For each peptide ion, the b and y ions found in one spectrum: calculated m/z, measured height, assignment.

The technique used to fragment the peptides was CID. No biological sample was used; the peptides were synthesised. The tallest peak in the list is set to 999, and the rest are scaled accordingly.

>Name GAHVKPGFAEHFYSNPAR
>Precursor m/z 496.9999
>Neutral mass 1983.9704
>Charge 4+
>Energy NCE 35
peak_mz, Relative, annotation
172.108, 12, y3++
175.119, 36, y1
266.125, 96, b3
343.209, 205, y3
354.177, 24, y6++
365.193, 84, b4
377.861, 144, b11+++
397.719, 24, b8++
426.884, 301, b12+++
427.711, 169, y7++
457.252, 120, y4
481.239, 180, b13+++
510.249, 60, b14+++
540.935, 48, y14+++
544.284, 602, y5
548.264, 169, b15+++
560.762, 12, y9++
566.288, 999, b11++
573.958, 156, y15+++
596.281, 48, y10++
619.645, 217, y16+++
639.823, 205, b12++
669.815, 36, y11++
698.326, 48, y12++
707.347, 325, y6
721.354, 36, b13++
746.852, 241, y13++
764.870, 24, b14++
810.900, 24, y14++
821.892, 84, b15++
854.416, 48, y7
994.510, 12, b10

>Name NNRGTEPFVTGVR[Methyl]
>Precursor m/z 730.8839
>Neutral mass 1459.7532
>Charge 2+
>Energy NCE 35
peak_mz, Relative, annotation
229.093, 10, b2
288.203, 20, y2
336.657, 10, b6++
345.224, 20, y3
346.708, 10, y6++
385.194, 70, b3
395.235, 30, y7++
442.216, 50, b4
446.272, 70, y4
458.717, 90, b8++
459.756, 80, y8++
508.251, 110, b9++
510.280, 70, y9++
538.790, 30, y10++
543.263, 80, b5
545.341, 50, y5
558.775, 70, b10++
587.286, 250, b11++
616.841, 130, y11++
636.820, 110, b12++
672.306, 569, b6
673.862, 160, y12++
692.409, 50, y6
769.359, 20, b7
789.462, 999, y7
916.427, 100, b8
918.504, 140, y8
1015.496, 140, b9
1019.552, 70, y9
1076.573, 440, y10
1116.543, 40, b10
1173.565, 90, b11
1272.633, 240, b12

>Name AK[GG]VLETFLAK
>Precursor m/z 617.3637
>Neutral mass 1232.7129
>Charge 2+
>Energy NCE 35
peak_mz, Relative, annotation
218.150, 30, y2
314.182, 210, b2
328.192, 10, b5++
331.234, 40, y3
413.251, 320, b3
478.302, 60, y4
526.335, 130, b4
544.311, 10, b9++
579.350, 170, y5
581.845, 140, y9++
655.377, 80, b5
708.393, 230, y6
756.425, 30, b6
821.477, 699, y7
903.493, 50, b7
920.545, 999, y8
1016.578, 100, b8
1087.615, 90, b9